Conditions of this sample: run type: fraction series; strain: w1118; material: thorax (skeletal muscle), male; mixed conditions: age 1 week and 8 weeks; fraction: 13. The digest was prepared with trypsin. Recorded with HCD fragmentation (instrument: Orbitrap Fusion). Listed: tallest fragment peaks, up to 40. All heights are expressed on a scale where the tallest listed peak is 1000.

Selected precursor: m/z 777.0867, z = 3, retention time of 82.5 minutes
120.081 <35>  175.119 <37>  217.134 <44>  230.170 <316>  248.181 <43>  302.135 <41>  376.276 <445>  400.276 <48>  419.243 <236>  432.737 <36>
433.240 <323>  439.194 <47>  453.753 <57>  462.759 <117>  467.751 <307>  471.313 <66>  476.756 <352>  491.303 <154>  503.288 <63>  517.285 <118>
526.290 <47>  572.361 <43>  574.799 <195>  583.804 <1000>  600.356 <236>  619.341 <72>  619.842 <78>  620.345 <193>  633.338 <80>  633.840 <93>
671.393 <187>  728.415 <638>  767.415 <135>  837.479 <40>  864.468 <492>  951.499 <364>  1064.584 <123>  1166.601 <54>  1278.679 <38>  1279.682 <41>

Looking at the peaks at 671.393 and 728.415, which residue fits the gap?
The step is 57.022; glycine (G) has residue mass 57.021 and matches it.

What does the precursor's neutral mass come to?
Result 2328.238 Da; calc: (m/z − 1.00728) × 3.

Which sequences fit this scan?
(+229.16)-GLAEAGHSVDVISPFEDK(+229.16) - very high

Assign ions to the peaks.
  376.276 y1
  491.303 y2
  620.345 y3
  767.415 y4
  864.468 y5
  432.737 y5++
  951.499 y6
  1064.584 y7
  1278.679 y9
  400.276 b2
  471.313 b3
  600.356 b4
  671.393 b5
  728.415 b6
  433.240 b7++
  476.756 b8++
  526.290 b9++
  1166.601 b10
  583.804 b10++
  633.338 b11++
  467.751 b8-H2O++
  517.285 b9-H2O++
  574.799 b10-H2O++
  572.361 a4
  302.135 SVD internal
  439.194 HSVD internal
  120.081 imm F
  230.170 tag ion
  633.840 b11++ 13C
  1279.682 y9 13C